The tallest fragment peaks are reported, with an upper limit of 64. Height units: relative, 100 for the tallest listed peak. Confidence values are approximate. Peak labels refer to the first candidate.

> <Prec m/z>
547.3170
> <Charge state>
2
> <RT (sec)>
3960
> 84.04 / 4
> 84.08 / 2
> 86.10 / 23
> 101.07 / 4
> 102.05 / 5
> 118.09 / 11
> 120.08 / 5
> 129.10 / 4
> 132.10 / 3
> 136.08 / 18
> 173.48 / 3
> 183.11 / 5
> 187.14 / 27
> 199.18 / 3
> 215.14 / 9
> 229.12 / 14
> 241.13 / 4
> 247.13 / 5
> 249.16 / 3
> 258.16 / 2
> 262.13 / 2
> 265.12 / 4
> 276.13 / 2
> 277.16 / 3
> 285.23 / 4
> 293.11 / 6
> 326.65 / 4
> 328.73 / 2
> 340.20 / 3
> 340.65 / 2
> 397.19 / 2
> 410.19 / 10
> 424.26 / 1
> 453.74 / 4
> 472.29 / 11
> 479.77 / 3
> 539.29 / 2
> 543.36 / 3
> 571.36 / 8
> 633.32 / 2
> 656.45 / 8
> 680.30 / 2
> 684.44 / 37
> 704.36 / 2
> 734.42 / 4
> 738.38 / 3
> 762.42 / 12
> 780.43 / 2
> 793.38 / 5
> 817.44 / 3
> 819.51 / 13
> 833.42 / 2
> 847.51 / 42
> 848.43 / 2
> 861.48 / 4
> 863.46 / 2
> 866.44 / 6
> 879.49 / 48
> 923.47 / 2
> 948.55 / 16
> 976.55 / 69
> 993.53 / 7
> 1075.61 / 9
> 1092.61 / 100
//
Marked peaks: [(976.55, "b8"), (879.49, "y7"), (847.51, "b7"), (684.44, "b6"), (187.14, "a2"), (86.10, "imm. L/I"), (136.08, "imm. Y"), (948.55, "a8"), (229.12, "y2-H2O"), (819.51, "a7"), (118.09, "y1"), (472.29, "b4"), (410.19, "y3"), (215.14, "b2"), (571.36, "b5"), (656.45, "a6"), (293.11, "int(YE)"), (247.13, "y2"), (102.05, "imm. E"), (84.04, "imm. E-H2O"), (861.48, "y7-H2O"), (265.12, "int(YE-CO)"), (543.36, "a5"), (249.16, "int(LY-CO)"), (277.16, "int(LY)"), (479.77, "b8-H2O²⁺"), (258.16, "int(TR)"), (424.26, "b7²⁺")]
ID: TITRVLYEV [near certain, 99%]
Formula: C50H84N12O15
Monoisotopic mass: 1092.6179 Da
Explained intensity: 65%
Bond coverage: 6 of 8
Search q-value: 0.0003
Protein match: E3 SUMO-protein ligase ZBED1 (ZBED1, O96006)
Position in protein: 246-254
Organism: Homo sapiens
Neutral mass: 1092.619 Da
Residues whose order the peaks leave open: T1-I2, T3-R4

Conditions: The sample comes from Homo sapiens. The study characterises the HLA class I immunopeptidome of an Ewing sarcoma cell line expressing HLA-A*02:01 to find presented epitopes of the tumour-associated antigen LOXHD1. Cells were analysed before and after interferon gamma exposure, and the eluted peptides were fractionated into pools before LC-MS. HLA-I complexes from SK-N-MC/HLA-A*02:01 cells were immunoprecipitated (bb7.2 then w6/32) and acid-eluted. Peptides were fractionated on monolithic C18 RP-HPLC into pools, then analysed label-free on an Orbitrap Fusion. The sample: run type: fraction series; strain: SK-N-MC expressing HLA-A*02:01; material: cells; health: Ewing sarcoma; treatment: untreated; extract: HLA class I peptides (bb7.2 immunoprecipitation); fraction: 3. Data were acquired on peptides that had not been treated with a protease. The experiment used Orbitrap Fusion as its mass spectrometer.